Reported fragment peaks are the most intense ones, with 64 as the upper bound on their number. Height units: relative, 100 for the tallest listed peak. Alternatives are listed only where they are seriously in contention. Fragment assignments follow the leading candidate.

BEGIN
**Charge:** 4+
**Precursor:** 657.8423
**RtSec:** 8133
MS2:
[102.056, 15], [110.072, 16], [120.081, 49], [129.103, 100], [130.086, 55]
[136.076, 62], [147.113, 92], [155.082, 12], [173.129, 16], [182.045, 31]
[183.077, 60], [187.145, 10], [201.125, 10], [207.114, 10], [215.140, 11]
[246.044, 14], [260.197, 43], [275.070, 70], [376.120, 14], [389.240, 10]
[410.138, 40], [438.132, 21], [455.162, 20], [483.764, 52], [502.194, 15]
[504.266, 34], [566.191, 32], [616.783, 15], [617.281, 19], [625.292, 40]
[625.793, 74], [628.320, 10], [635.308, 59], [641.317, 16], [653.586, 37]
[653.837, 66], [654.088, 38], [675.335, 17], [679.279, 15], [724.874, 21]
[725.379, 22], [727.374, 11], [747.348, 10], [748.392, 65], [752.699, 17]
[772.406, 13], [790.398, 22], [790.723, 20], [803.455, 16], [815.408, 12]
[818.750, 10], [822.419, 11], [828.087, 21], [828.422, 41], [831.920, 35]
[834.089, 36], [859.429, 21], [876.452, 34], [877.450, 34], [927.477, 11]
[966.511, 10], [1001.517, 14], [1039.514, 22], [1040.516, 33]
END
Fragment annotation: 147.113 -> y(1) | 260.197 -> y(2) | 187.145 -> y(3)^2 | 803.455 -> y(6) | 966.511 -> y(7) | 483.764 -> y(7)^2 | 748.392 -> y(12)^2 | 927.477 -> y(15)^2 | 834.089 -> y(21)^3 | 628.320 -> b(6) | 876.452 -> b(8) | 675.335 -> b(12)^2 | 724.874 -> b(13)^2 | 831.920 -> b(15)^2 | 752.699 -> b(19)^3 | 790.398 -> b(20)^3 | 828.087 -> b(21)^3 | 129.103 -> y(1)-H2O | 130.086 -> y(1)-NH3 | 859.429 -> b(8)-NH3 | 653.586 -> precursor-NH3^4 | 102.056 -> immonium E | 120.081 -> immonium F | 136.076 -> immonium Y | 653.837 -> precursor-NH3^4 iso1 | 654.088 -> precursor-NH3^4 iso2 | 725.379 -> b(13)^2 iso1 | 828.422 -> b(21)^3 iso1 | 877.450 -> b(8) iso1
Best match: KGEEALFTTRESVVDYC[+57.0215]NRLLK
Certainty: confident, 99%
Mods: carbamidomethylation on C17
Molecular formula: C114H186N32O37S
Monoisotopic mass: 2627.3377 Da
Backbone bonds with an ion: 12 of 21
Protein match: Translocation protein SEC62 (SEC62, Q99442)
Location: 66-87
Protein's organism: Homo sapiens
Neutral mass: 2627.340 Da
Order not shown by the fragments: G2-L6, T9-R10, E11-S12, V14-D15, C17-R19

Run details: The sample derives from Homo sapiens. Sample details: method: Q Exactive, LC-MS/MS. Proteolytic enzyme: trypsin. Fragmentation = HCD.